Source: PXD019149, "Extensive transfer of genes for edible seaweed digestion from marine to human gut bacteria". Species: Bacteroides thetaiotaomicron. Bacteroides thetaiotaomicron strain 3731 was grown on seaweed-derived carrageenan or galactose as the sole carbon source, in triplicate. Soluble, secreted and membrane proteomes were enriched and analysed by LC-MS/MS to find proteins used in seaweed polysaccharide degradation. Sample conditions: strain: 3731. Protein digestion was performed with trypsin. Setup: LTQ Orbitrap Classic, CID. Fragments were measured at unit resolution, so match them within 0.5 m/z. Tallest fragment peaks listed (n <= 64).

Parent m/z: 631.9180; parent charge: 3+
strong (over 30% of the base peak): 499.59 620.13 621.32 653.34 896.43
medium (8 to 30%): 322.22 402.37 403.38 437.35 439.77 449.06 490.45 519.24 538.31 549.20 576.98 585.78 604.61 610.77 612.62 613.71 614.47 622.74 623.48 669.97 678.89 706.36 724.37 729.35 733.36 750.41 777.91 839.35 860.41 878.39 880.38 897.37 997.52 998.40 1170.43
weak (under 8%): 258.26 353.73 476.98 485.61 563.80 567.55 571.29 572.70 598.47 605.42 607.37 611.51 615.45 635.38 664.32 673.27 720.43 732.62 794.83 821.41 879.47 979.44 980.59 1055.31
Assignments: 322.22 y2, 402.37 b4, 437.35 y3, 439.77 y8-H2O++, 449.06 y8++ or b8++, 490.45 y9-H2O++, 499.59 y9++ or b9++, 519.24 b10-H2O++, 538.31 y4, 549.20 b5, 563.80 y10-H2O++, 572.70 y10++, 576.98 b11-H2O++, 585.78 b11++, 635.38 y5-H2O, 653.34 y5, 664.32 y12-H2O++, 669.97 b13-H2O++, 673.27 y12++, 678.89 b13++, 706.36 y6-H2O, 720.43 b14-H2O++, 724.37 y6, 729.35 b14++, 733.36 b7-NH3, 750.41 b7, 777.91 b15-H2O++, 794.83 y14-H2O++, 821.41 y7-H2O, 839.35 y7, 860.41 b16++ or y15-H2O++, 878.39 y8-H2O, 879.47 y8-H2O isotope, 880.38 b8-NH3, 896.43 y8, 979.44 y9-H2O, 980.59 y9-H2O isotope, 997.52 y9, 998.40 b9, 1170.43 b11
Peptide call: VGMNM[+15.9949]SNFTGDADTDM[+15.9949]R (0.65); VGM[+15.9949]NMSNFTGDADTDM[+15.9949]R (0.35)